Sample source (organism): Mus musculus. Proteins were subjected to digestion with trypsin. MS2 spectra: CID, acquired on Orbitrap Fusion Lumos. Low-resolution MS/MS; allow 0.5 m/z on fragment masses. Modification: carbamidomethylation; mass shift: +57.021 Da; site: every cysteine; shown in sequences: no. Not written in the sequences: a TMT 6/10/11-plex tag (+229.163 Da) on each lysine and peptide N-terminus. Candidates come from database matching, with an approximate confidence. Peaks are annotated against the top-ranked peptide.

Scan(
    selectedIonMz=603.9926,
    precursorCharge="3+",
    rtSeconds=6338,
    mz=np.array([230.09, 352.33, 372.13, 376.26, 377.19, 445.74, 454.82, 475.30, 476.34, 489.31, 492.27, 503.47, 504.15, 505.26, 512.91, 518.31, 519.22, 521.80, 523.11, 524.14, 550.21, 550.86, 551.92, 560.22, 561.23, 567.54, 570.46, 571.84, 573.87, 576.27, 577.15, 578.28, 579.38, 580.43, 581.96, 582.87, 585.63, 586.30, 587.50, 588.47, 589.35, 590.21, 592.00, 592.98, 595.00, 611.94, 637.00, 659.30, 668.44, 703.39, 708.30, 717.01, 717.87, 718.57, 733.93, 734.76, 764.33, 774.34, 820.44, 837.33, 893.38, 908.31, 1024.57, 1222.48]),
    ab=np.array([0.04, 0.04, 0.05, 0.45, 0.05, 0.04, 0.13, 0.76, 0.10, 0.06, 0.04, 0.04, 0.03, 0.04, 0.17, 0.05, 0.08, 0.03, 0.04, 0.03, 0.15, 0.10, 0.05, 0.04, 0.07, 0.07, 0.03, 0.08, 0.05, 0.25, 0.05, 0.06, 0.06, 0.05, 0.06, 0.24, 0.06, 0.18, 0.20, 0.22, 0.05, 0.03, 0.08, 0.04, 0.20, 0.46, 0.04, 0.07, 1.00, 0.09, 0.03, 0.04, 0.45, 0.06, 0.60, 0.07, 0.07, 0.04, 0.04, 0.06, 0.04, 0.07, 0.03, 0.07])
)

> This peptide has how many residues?
Length: 12 residues.

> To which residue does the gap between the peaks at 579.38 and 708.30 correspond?
Here the gap is 128.92, a match for glutamate (E) with its residue mass of 129.04.

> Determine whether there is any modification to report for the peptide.
Nope.

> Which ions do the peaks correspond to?
y1 +K	376.26
y2 +V	475.30
y3 +I	588.47
y5 +DA	774.34
b3 +GEY	579.38
b4 +E	708.30
b5 +E	837.33
b6 +A	908.31
b6²⁺	454.82
b7²⁺ +Q	519.22
b8²⁺ +D	576.27
b9 +A	1222.48
b9²⁺	611.94
b10²⁺ +I	668.44
b11²⁺ +V	717.87
y3-H2O	570.46
b3-H2O	561.23
y1 isotope	377.19
y2 isotope	476.34
y3 isotope	589.35

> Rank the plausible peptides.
{"GEYEEAQDAIVK": "99%"}

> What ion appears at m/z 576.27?
m/z 576.27, ion b8²⁺, the first 8 residues (GEYEEAQD), charge 2+.

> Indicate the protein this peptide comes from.
DNA mismatch repair protein Msh2 (Msh2, P43247), residues 568 to 579.

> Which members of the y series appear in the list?
y1, y2, y3 and y5.